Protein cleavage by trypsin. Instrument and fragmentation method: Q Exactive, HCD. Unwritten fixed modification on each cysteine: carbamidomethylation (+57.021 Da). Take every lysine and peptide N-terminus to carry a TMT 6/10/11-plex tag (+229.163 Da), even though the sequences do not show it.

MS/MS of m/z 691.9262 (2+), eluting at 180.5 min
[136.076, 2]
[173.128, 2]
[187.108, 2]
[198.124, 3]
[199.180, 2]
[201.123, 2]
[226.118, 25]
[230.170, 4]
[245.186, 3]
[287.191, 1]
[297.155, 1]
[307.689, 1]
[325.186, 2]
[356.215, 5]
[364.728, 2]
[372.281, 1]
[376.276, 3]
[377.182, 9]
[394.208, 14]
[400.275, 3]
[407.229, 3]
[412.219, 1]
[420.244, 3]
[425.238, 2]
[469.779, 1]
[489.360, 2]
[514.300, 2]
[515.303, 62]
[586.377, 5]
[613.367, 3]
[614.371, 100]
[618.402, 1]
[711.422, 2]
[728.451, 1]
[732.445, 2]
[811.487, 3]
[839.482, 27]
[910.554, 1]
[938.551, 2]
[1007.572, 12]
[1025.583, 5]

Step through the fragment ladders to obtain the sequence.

The precursor ion at m/z 691.9262 carries charge 2+, so its neutral mass is 1381.838 Da.

Series: b; read from: N-terminus; start: a proton (1.007):
b1 287.191: +286.184 = G with the terminal +229.16
b2 400.275: +113.084 = L/I
b3 515.303: +115.028 = D
b4 614.371: +99.068 = V
b5 711.422: +97.051 = P
b6 839.482: +128.060 = Q
b7 938.551: +99.069 = V
b8 1025.583: +87.032 = S
Subtract the last b ion from the whole peptide (MH+, less water): 339.25 = a stretch of undetermined residues

Sequence with mass gaps: GLDVPQVS[339.25 Da]. Any L could be I.

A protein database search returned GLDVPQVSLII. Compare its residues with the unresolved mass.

The gap of 339.25 is LII, calculated 339.252.
Calculated mass 1381.838 Da; observed 1381.838 Da.

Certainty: 0.99
Matched peaks: 245.186: y2, 287.191: b1, 400.275: b2, 515.303: b3, 614.371: b4, 711.422: b5, 839.482: b6, 938.551: b7, 1025.583: b8, 1007.572: b8-H2O, 372.281: a2, 586.377: a4, 811.487: a6, 910.554: a7, 173.128: SL-CO internal, 187.108: VS internal, 198.124: PQ-CO internal, 201.123: SL internal, 226.118: PQ internal, 325.186: VPQ internal, 412.219: PQVS internal, 425.238: LDVP internal, 230.170: tag ion